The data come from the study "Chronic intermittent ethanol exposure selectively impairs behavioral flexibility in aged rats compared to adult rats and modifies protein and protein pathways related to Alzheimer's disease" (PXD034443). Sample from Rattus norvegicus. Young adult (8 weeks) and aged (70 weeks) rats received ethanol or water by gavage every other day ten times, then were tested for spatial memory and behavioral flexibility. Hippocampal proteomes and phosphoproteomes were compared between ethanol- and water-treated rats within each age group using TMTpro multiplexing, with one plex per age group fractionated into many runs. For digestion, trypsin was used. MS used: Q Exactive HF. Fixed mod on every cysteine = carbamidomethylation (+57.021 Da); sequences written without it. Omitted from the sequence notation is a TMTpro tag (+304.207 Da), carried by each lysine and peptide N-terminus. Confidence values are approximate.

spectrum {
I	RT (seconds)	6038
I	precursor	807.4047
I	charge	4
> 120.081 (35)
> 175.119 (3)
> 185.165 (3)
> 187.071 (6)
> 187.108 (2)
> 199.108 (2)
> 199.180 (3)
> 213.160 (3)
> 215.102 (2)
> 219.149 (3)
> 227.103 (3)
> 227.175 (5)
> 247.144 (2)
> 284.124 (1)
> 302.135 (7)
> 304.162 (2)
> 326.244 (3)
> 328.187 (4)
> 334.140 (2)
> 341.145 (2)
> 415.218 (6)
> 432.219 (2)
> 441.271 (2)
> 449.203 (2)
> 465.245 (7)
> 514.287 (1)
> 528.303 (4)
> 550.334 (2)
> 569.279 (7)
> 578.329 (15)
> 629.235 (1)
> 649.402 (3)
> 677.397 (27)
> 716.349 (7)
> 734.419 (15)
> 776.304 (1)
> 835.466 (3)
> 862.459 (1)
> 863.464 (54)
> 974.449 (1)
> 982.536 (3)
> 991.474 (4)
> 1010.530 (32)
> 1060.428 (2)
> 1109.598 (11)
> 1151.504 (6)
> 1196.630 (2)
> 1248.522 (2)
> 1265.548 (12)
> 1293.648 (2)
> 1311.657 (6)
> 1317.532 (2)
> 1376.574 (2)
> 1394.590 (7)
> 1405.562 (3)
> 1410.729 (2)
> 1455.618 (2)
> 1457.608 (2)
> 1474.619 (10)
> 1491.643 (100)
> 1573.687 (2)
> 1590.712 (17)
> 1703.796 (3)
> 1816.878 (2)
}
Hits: {"CLVGEFVSDVLLVPENCQFFHQER": "99%"}
PTMs: only the fixed ones
Formula: C138[13C]7H221N35[15N]2O42S2
Precursor mass error: -0.5 ppm
Intensity explained: 96%
Bond coverage: 22 of 23
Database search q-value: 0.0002
From protein: Amyloid beta precursor like protein 2 (Aplp2, P15943)
Location: 133-156
Species: Rattus norvegicus
Labelled peaks: 120.081 (immonium F); 175.119 (y(1)+); 185.165 (int. LV-CO); 187.071 (int. GE); 187.108 (int. VS); 199.108 (int. PE-CO); 199.180 (int. LL-CO); 213.160 (int. LV); 215.102 (int. DV); 219.149 (int. FV-CO); 227.103 (int. PE); 227.175 (int. LL); 247.144 (int. FV); 284.124 (int. VSD-H2O); 302.135 (int. VSD); 304.162 (y(2)+); 326.244 (int. VLL); 328.187 (int. DVL); 334.140 (int. GEF); 341.145 (int. PEN); 415.218 (int. SDVL); 432.219 (y(3)+); 441.271 (int. DVLL); 449.203 (int. FVSD); 465.245 (b(1)+); 550.334 (a(2)+); 569.279 (y(4)+); 578.329 (b(2)+); 629.235 (int. PENCQ); 649.402 (a(3)+); 677.397 (b(3)+); 716.349 (y(5)+); 734.419 (b(4)+); 776.304 (int. PENCQF); 835.466 (a(5)+); 863.464 (b(5)+); 974.449 (y(7)-NH3+); 982.536 (a(6)+); 991.474 (y(7)+); 1010.530 (b(6)+); 1109.598 (b(7)+); 1151.504 (y(8)+); 1196.630 (b(8)+); 1248.522 (y(9)-NH3+); 1265.548 (y(9)+); 1293.648 (b(9)-H2O+); 1311.657 (b(9)+); 1376.574 (y(10)-H2O+); 1394.590 (y(10)+); 1410.729 (b(10)+); 1474.619 (y(11)-NH3+); 1491.643 (y(11)+); 1573.687 (y(12)-NH3+); 1590.712 (y(12)+); 1703.796 (y(13)+); 1816.878 (y(14)+)